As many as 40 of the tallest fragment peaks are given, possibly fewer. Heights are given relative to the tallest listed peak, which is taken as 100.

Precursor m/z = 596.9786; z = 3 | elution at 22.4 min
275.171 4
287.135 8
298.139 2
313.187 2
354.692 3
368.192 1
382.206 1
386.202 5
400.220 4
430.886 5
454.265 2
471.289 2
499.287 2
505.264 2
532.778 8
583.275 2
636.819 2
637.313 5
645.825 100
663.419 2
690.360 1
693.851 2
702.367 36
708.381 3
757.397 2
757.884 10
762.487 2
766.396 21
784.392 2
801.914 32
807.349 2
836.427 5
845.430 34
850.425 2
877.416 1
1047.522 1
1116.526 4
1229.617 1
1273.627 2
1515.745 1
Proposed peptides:
1) VSAQLPEAVADRYVDR [probable]
Mods: none
Formula: C77H125N23O26
Monoisotopic mass: 1787.9166 Da
Intensity explained: 90%
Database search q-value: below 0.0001
Precursor neutral mass: 1787.914 Da
Stretches of unproven order: P6-E7, A8-D11, R12-R16
Fragment annotation: {"287.135": "int. SAQ", "298.139": "int. PEA", "313.187": "int. AQL", "354.692": "y5^2+", "368.192": "b4-H2O", "386.202": "b4", "400.220": "int. SAQL", "471.289": "a5", "499.287": "b5", "532.778": "y9^2+", "583.275": "int. PEAVAD", "636.819": "y11-H2O^2+", "637.313": "y11-NH3^2+", "645.825": "y11^2+", "693.851": "y12-NH3^2+", "702.367": "y12^2+", "708.381": "y5", "757.397": "y13-H2O^2+", "757.884": "y13-NH3^2+", "766.396": "y13^2+", "801.914": "y14^2+", "836.427": "y15-H2O^2+", "845.430": "y15^2+", "877.416": "y7-NH3", "1047.522": "y9-NH3"}

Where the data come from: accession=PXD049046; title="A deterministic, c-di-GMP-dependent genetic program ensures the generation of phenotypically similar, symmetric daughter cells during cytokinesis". The sample was obtained from Myxococcus xanthus. Experimental condition: material: cells; treatment: biotin 100 µM and cephalexin 35 µg/ml; time: 4 h; medium: 1% CTT liquid medium; extract: streptavidin enrichment of biotinylated proteins, on-bead tryptic digest. The protein sample was treated with trypsin for digestion. Spectra from Orbitrap Exploris 480, fragmentation method HCD.